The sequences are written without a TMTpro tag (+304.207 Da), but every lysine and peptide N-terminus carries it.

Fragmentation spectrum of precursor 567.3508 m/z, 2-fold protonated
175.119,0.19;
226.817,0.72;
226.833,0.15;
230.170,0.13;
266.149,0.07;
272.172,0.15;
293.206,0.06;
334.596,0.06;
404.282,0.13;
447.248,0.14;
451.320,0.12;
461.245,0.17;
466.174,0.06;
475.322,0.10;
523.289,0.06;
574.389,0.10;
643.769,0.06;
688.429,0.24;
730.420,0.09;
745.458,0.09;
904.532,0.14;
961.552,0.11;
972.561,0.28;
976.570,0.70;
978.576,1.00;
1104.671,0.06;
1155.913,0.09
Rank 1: VAVNISAR [secure, 98%]
Elemental formula: C43[13C]7H89N13[15N]2O14 | Theoretical neutral mass: 1132.6889 Da | Mass error: -1.6 ppm | Bonds covered: 5 of 7
Peak identities: 175.119 y1+; 404.282 b1+; 475.322 b2+; 574.389 b3+; 688.429 b4+; 730.420 y7+

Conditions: Digestion was done with trypsin. Instrument of acquisition: Orbitrap Fusion Lumos.